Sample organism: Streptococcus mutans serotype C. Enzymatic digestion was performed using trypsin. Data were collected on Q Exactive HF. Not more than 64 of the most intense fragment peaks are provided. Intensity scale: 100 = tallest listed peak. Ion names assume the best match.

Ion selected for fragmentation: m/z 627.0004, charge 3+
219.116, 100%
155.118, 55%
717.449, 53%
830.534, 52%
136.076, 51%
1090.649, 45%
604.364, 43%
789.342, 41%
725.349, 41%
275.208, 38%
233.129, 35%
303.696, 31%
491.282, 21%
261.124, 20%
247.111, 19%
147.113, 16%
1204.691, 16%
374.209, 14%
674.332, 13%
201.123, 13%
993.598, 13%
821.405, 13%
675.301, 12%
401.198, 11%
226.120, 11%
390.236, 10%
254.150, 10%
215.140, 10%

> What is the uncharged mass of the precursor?
1877.979 Da, which is the difference m/z − 1.00728 multiplied by 3.

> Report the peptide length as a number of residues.
Length: 16 residues.

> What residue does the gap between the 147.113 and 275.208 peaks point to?
That is a gap of 128.095, so it matches lysine (K) (residue mass 128.095).

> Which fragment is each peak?
y1+ +K 147.113, y2+ +K 275.208, y3+ +D 390.236, y4+ +T 491.282, y5+ +I 604.364, y6+ +L 717.449, y7+ +L 830.534, y8+ +Y 993.598, y9+ +P 1090.649, y10+ +N 1204.691, b2+ +M[Oxidation]V 247.111, b6+ 675.301, b7+ +N 789.342, b3-CH4SO+ 254.150, b7-CH4SO+ 725.349, a2+ 219.116, internal-IT 215.140, internal-PY-CO 233.129, internal-PY 261.124, internal-PYL 374.209, immonium Y 136.076

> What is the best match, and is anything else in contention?
M[Oxidation]VADLENPYLLITDKK - 0.99

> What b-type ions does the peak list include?
b2, b6 and b7.

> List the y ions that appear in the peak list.
y1, y2, y3, y4, y5, y6, y7, y8, y9 and y10.